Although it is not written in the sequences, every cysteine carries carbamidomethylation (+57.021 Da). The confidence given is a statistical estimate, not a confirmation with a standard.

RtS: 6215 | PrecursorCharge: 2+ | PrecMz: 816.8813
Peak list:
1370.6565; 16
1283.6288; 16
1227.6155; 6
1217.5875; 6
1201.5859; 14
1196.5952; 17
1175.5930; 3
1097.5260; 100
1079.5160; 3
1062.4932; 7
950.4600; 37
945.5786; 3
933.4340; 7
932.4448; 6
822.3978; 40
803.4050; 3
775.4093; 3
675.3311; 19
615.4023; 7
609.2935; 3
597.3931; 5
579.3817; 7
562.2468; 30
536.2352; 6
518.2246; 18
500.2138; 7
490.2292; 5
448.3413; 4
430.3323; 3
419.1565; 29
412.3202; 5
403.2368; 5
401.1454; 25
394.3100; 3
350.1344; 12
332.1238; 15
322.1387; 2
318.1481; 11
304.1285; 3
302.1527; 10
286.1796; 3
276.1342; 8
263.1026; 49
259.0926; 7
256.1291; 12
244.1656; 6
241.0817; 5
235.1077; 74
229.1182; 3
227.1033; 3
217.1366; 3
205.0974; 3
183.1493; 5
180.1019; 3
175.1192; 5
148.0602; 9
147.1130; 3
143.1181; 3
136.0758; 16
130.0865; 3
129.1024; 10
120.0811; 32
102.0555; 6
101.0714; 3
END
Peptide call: DFSSVFQFLREEE (0.99)
Modifications: none; Chemical formula: C74H105N17O25; Theoretical neutral mass: 1631.7468 Da; Precursor error: +0.8 ppm; Backbone bonds with an ion: 10 of 12; From protein: 3-hydroxyisobutyrate dehydrogenase, mitochondrial (HIBADH, P31937); Location: 322-334; Taxon: Homo sapiens; Residues the ladder does not order: D1-F2
Assignments: 101.0714 immonium Q, 102.0555 immonium E, 120.0811 immonium F, 148.0602 y1, 235.1077 a2, 259.0926 y2-H2O, 263.1026 b2, 276.1342 int. FQ, 322.1387 a3, 332.1238 b3-H2O, 350.1344 b3, 419.1565 b4-H2O, 518.2246 b5-H2O, 536.2352 b5, 562.2468 y4, 675.3311 y5, 822.3978 y6, 932.4448 y7-H2O, 933.4340 y7-NH3, 950.4600 y7, 1079.5160 y8-H2O, 1097.5260 y8, 1196.5952 y9, 1227.6155 b10, 1283.6288 y10, 1370.6565 y11

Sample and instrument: Sample species: Homo sapiens. Peptides were fragmented with HCD.